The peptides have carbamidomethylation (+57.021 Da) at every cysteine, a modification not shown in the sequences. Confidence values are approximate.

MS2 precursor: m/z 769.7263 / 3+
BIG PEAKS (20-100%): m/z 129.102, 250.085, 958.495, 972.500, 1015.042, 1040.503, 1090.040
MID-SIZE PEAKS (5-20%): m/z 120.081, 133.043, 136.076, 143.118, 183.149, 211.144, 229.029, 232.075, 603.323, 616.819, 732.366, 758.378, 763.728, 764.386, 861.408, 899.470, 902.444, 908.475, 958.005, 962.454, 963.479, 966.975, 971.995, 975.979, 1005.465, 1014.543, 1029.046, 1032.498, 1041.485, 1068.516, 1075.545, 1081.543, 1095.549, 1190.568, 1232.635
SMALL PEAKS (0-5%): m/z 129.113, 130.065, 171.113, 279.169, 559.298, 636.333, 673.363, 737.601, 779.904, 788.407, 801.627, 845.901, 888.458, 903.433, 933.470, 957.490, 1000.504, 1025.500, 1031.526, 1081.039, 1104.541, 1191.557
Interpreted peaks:
603.323: y4
732.366: y5 +E
861.408: y6 +E
962.454: y7 +T
1075.545: y8 +L
1190.568: y9 +D
845.901: y13(2+)
902.444: y14(2+) +I
966.975: y15(2+) +E
1040.503: y16(2+) +F
1090.040: y17(2+) +V
559.298: b9(2+)
1232.635: b10 +D
616.819: b10(2+)
673.363: b11(2+) +L
788.407: b13(2+) +TE
1081.039: y17-H2O(2+)
1081.543: y17-NH3(2+)
211.144: b2-NH3
779.904: b13-NH3(2+)
763.728: prec-H2O(3+)
120.081: imm(F)
129.113: imm(R)
Likeliest peptide: KVFEIRNTEDLTEEWLRE 0.99
Chemical formula: C102H159N27O34
Precursor mass error: +1.2 ppm
Taxon: Homo sapiens

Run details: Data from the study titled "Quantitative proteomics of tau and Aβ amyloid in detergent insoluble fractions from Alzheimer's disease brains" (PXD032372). Sample species: Homo sapiens. Recorded for this sample: material: frontal cortex; clinical group: Alzheimer's disease. Digestion was done with Lys-N. Acquired on Orbitrap Eclipse with HCD.